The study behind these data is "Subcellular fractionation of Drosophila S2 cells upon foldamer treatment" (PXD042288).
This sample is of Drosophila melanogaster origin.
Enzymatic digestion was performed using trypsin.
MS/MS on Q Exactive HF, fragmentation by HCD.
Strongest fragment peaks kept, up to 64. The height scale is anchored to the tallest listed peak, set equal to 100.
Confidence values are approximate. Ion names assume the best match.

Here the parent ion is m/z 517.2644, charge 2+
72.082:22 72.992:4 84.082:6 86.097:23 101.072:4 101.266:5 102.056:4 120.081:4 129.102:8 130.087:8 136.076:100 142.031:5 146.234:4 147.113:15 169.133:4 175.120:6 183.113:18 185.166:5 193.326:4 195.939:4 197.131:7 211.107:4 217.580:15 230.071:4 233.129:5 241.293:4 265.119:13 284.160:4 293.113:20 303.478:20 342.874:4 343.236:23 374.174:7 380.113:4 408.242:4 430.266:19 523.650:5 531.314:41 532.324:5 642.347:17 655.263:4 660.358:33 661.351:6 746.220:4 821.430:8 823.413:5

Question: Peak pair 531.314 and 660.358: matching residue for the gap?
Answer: They sit 129.044 apart, and that matches glutamate (E) (residue mass 129.043).

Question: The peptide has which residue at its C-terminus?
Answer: Residue: lysine (K).

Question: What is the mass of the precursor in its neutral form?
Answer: In daltons, 1032.514, from (m/z − 1.00728) × 2.

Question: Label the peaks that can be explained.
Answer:
72.08	V immonium
84.08	K-NH3 immonium
101.07	Q immonium
102.06	E immonium
129.10	y1-H2O+
130.09	y1-NH3+
136.08	Y immonium
147.11	y1+
169.13	internal-PV-CO
183.11	a2+
197.13	internal-PV
211.11	b2+
265.12	internal-YE-CO
284.16	internal-SPV
293.11	internal-YE
343.24	y3+
374.17	b3+
430.27	y4+
531.31	y5+
642.35	y6-H2O+
660.36	y6+
823.41	y7+

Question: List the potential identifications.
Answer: [Gln->pyro-Glu]-QVYETSPVK (firm)

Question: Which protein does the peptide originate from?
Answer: Large ribosomal subunit protein eL20 (RpL18A, P41093), residues 66 to 74.

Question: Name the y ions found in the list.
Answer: y1, y3, y4, y5, y6 and y7.